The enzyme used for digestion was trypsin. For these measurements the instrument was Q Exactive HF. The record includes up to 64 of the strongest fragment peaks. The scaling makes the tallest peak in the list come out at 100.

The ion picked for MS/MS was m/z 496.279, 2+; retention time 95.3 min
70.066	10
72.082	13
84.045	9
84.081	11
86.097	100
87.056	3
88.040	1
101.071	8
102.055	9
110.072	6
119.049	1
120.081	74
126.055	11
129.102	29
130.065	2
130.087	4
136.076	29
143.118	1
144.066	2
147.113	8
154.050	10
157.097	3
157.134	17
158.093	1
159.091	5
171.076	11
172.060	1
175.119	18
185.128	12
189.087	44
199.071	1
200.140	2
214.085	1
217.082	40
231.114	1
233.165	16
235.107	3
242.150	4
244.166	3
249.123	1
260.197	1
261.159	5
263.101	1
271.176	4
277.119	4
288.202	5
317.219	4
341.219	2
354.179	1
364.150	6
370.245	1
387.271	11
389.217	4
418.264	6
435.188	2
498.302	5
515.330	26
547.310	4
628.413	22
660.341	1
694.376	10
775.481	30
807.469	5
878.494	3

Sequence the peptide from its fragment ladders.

The precursor appears at m/z 496.279 with charge 2+; its neutral mass is 990.543 Da.

The y ladder begins at 19.018 (water plus a proton) and is read from the C-terminus:
y1 175.119: +156.101 = R
y2 288.202: +113.083 = L/I
y3 387.271: +99.069 = V
y4 515.330: +128.059 = Q
y5 628.413: +113.083 = L/I
y6 775.481: +147.068 = F
From: last y ion; to: whole peptide (MH+); difference: 216.07 = a gap that could be D + T, or E + S

From the N-terminus, the b series, with one proton (1.007) as its origin:
b2 217.082: +216.075 = a gap that could be D + T, or E + S
b3 364.150: +147.068 = F

Result: (216.075 Da)FLQVLR, incomplete where a mass is shown. I and L are not distinguished.

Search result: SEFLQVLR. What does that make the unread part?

216.075 = SE (calculated 216.075)
Peptide mass: 990.550 Da (calculated).

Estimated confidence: fairly confident
Marked peaks: y1 +R at 175.119, y2 +L at 288.202, y3 +V at 387.271, y4 +Q at 515.330, y5 +L at 628.413, y6 +F at 775.481, b2 +SE at 217.082, b3 +F at 364.150, y1-NH3 at 158.093, y2-NH3 at 271.176, y3-NH3 at 370.245, y4-NH3 at 498.302, b2-H2O at 199.071, a2 at 189.087, int. FL-CO at 233.165, int. LQ at 242.150, int. EF-CO at 249.123, int. FL at 261.159, int. EF at 277.119, int. LQV at 341.219, int. FLQ at 389.217, V immonium at 72.082, E-H2O immonium at 84.045, L/I immonium at 86.097, Q immonium at 101.071, E immonium at 102.055, F immonium at 120.081
Looks chimeric with: LAIFETGIK/2 at m/z 496.29, with y1 at 147.113, b2 at 185.128, y2 at 260.197, y3 at 317.219, y4 at 418.264, y5 at 547.310, y6 at 694.376, y8 at 878.494